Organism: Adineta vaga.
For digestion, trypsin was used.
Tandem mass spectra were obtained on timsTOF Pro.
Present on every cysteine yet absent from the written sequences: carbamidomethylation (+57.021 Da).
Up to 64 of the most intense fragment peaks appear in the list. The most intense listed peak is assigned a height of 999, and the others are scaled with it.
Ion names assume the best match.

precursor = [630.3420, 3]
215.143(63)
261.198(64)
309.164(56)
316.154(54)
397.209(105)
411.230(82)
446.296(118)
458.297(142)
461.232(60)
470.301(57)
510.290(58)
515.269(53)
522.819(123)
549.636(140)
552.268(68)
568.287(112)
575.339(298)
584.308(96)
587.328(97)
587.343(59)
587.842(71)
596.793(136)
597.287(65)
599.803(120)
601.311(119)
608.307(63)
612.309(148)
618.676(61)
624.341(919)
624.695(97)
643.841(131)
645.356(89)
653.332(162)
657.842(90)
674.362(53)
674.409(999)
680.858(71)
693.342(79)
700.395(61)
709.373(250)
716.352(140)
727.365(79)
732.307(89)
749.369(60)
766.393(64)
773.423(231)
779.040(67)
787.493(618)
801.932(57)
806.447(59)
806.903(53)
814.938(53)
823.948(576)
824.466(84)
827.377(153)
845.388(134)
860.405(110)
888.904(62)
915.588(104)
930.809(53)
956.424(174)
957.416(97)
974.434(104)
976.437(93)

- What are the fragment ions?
  446.296 -> y4 | 575.339 -> y5 +E | 674.409 -> y6 +V | 787.493 -> y7 +I | 915.588 -> y8 +K | 458.297 -> y8++ | 522.819 -> y9++ +E | 587.343 -> y10++ +E | 709.373 -> y12++ +ED | 773.423 -> y13++ +K | 823.948 -> y14++ +T | 549.636 -> y14+++ | 587.328 -> y15+++ +I | 716.352 -> b6 | 845.388 -> b7 +E | 974.434 -> b8 +E | 608.307 -> b10++ +KI | 657.842 -> b11++ +V | 814.938 -> y14-H2O++ | 827.377 -> b7-H2O | 956.424 -> b8-H2O | 957.416 -> b8-NH3 | 806.903 -> b14-NH3++ | 624.341 -> precursor-H2O+++ | 587.842 -> y10++ isotope

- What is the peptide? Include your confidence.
  EITKEDEEKIVESVLK
Posterior probability: 99%
Other contenders: none found